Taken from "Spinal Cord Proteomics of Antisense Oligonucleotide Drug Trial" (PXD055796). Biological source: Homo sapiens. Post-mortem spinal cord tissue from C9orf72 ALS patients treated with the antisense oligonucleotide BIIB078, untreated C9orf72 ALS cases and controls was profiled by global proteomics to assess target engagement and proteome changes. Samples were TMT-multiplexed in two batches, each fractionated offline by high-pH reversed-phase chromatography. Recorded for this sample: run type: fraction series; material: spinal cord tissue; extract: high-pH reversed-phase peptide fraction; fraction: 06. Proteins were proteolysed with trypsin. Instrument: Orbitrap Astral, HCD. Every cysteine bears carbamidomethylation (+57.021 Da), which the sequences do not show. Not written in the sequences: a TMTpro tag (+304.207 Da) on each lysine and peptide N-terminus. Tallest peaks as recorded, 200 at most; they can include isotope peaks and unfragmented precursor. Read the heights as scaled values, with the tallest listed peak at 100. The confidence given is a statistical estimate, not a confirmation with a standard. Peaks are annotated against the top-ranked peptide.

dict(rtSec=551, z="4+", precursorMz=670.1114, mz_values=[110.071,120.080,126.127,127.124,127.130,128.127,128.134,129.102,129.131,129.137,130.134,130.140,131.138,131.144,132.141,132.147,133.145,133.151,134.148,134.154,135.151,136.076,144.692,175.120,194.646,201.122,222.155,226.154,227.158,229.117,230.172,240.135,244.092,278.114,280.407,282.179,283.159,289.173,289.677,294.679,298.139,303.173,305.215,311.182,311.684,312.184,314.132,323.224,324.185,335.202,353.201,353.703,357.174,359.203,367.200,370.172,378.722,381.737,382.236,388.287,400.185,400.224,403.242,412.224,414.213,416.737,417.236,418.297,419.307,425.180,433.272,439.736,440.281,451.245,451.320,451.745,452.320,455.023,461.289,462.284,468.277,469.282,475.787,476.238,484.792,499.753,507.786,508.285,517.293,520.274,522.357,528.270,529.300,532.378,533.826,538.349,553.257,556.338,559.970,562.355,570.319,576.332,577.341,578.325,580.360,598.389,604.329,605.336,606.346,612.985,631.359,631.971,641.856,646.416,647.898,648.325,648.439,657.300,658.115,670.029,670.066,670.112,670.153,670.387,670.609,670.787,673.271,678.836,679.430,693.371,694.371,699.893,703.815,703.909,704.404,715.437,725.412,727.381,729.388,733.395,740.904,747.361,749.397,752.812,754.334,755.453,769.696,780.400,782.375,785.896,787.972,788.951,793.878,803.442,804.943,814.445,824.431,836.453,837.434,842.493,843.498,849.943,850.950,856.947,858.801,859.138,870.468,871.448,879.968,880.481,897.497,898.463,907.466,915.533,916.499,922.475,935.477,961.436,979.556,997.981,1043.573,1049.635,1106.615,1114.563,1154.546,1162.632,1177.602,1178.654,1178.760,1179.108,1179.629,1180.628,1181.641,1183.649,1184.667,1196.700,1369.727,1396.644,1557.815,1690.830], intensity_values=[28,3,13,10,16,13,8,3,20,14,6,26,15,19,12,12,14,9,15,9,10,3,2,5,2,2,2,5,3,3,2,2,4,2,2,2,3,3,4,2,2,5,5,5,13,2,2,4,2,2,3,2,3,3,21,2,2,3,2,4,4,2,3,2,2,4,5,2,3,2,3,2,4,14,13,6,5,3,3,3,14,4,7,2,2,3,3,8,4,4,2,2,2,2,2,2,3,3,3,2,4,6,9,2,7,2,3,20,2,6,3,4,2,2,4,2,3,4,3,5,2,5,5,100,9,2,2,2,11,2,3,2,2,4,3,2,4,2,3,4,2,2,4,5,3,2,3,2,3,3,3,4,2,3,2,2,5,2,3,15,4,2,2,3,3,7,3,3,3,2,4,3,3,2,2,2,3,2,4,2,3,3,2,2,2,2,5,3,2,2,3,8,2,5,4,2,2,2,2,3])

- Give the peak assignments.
  H immonium 110.071
F immonium 120.080
reporter ion 126.127
reporter ion 127.124
reporter ion 127.130
reporter ion 128.127
reporter ion 128.134
reporter ion 129.131
reporter ion 129.137
reporter ion 130.134
reporter ion 130.140
reporter ion 131.138
reporter ion 131.144
reporter ion 132.141
reporter ion 132.147
reporter ion 133.145
reporter ion 133.151
reporter ion 134.148
reporter ion 134.154
reporter ion 135.151
Y immonium 136.076
internal SL 201.122
internal VE 229.117
internal NE 244.092
internal YN 278.114
b2++ 303.173
whole tag 305.215
internal NEL 357.174
b3++ 367.200
internal LHY 414.213
b4++ 416.737
internal FYN 425.180
a1 440.281
b5-H2O++ 451.245
y1 451.320
b5-H2O++ M+1 451.745
y1 M+1 452.320
b1 468.277
b1 M+1 469.282
b6-H2O++ 507.786
b6-NH3++ 508.285
y2-H2O 562.355
a2 577.341
y2 580.360
b2 605.336
parent++++ 670.112
y3 679.430
b3 733.395
b4-H2O 814.445
y4 842.493
y4 M+1 843.498
b11++ 849.943
y11-NH3++ 871.448
y11++ 879.968
y5 979.556
b7-NH3 1162.632

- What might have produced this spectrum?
  YHQVSLFYNELHYVEK, probability 0.99

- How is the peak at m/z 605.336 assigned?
  You are looking at b2 at m/z 605.336, which corresponds to the first 2 residues (YH), charge 1+.

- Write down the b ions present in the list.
  b1, b2, b3, b4 and b11.

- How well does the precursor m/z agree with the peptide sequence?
  The error is -1.2 ppm relative to the theoretical m/z of 670.1122.

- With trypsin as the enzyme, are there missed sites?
  Missed cleavages: none.